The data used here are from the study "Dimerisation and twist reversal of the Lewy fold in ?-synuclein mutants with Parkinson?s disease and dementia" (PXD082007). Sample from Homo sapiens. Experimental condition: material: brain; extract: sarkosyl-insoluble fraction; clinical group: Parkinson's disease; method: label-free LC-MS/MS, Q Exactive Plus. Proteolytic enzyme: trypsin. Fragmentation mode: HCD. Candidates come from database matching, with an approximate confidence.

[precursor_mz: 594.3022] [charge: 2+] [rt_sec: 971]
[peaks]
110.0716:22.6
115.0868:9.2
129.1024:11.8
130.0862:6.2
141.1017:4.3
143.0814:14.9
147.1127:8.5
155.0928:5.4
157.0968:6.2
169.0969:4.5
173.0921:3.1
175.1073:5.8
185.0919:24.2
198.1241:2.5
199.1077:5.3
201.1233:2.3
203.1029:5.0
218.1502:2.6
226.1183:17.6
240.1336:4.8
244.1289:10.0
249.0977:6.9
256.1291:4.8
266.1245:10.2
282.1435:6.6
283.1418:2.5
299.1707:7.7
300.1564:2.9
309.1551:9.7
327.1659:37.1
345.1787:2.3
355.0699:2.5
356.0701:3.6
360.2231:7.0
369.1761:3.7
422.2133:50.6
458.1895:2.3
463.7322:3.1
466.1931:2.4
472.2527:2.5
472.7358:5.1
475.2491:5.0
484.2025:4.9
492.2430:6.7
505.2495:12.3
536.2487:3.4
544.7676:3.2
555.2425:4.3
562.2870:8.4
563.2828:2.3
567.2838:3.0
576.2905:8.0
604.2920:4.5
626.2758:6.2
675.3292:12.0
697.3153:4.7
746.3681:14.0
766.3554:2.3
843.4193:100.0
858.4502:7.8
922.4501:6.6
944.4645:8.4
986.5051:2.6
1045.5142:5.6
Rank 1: AATTPAAEDAAAK
Estimated probability: 90%
Formula: C49H82N14O20
Calculated mass: 1186.5830 Da
Precursor error: +5.8 ppm
Protein: Neuromodulin (GAP43, P17677)
Location: 178-190
Organism: Homo sapiens
Residues the ladder does not order: none
Peak annotations: 147.11 -> y1, 218.15 -> y2, 360.22 -> y4, 475.25 -> y5, 604.29 -> y6, 675.33 -> y7, 746.37 -> y8, 843.42 -> y9, 422.21 -> y9(2+), 944.46 -> y10, 472.74 -> y10(2+), 1045.51 -> y11, 143.08 -> b2, 244.13 -> b3, 345.18 -> b4, 129.10 -> y1-18, 130.09 -> y1-17, 201.12 -> y2-17, 463.73 -> y10-18(2+), 226.12 -> b3-18, 327.17 -> b4-18, 115.09 -> a2, 141.10 -> internal-PA-28, 169.10 -> internal-PA, 173.09 -> internal-AT, 175.11 -> internal-TT-28, 185.09 -> internal-TT-18, 199.11 -> internal-TP, 203.10 -> internal-TT, 240.13 -> internal-PAA, 282.14 -> internal-TTP-18, 300.16 -> internal-TTP, 369.18 -> internal-PAAE, 484.20 -> internal-PAAED, 555.24 -> internal-PAAEDA